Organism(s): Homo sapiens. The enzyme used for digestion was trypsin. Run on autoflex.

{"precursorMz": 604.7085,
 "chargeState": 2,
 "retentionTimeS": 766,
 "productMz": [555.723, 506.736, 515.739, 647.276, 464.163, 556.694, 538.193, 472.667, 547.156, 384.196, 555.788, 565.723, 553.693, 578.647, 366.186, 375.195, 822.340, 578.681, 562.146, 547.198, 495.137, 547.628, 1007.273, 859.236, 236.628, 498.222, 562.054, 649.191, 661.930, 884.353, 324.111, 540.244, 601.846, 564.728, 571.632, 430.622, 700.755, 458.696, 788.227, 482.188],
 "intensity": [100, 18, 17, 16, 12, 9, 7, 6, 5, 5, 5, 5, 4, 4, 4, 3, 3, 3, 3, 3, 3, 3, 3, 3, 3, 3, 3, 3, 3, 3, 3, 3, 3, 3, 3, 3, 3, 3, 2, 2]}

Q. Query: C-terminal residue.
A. Aspartate, symbol D.

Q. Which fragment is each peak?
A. 324.111 (b2); 464.163 (b4-H3PO4); 472.667 (b7²⁺); 538.193 (b8²⁺); 555.723 (precursor-H3PO4²⁺); 562.146 (b4); 647.276 (y5); 788.227 (b6)

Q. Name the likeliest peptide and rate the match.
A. RS[Phospho]AS[Phospho]PERMD, confident

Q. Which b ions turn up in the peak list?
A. b2, b4, b6, b7 and b8.

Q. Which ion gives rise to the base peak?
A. m/z 555.723, ion precursor-H3PO4²⁺, the whole peptide after loss of phosphoric acid.